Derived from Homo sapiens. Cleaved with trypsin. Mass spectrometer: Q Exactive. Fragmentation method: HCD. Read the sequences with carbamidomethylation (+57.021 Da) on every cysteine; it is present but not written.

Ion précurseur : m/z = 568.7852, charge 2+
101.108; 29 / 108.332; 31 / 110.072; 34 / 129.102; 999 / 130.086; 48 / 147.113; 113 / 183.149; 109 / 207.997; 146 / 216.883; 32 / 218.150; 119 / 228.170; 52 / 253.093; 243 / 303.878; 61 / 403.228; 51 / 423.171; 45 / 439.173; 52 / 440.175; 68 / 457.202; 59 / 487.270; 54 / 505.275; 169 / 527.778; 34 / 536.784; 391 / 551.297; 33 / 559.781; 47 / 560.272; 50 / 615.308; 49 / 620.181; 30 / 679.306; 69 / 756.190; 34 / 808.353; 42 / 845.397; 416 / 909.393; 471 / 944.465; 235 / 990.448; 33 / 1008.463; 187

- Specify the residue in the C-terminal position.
  The residue is lysine (K).

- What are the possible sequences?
  1. KVTEM(ox)EGQAK, probability 99%

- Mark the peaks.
  147.113 = y1+ +K, 218.150 = y2+ +A, 403.228 = y4+ +GQ, 679.306 = y6+ +M(ox)E, 808.353 = y7+ +E, 909.393 = y8+ +T, 1008.463 = y9+ +V, 228.170 = b2+ +KV, 990.448 = b9+, 129.102 = y1-H2O+, 130.086 = y1-NH3+, 615.308 = y6-CH4SO+, 845.397 = y8-CH4SO+, 944.465 = y9-CH4SO+, 101.108 = a1+, 536.784 = p-CH4SO++, 559.781 = p-H2O++, 560.272 = p-NH3++

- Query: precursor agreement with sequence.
  The deviation from the calculated m/z of 568.7844 is +1.3 ppm.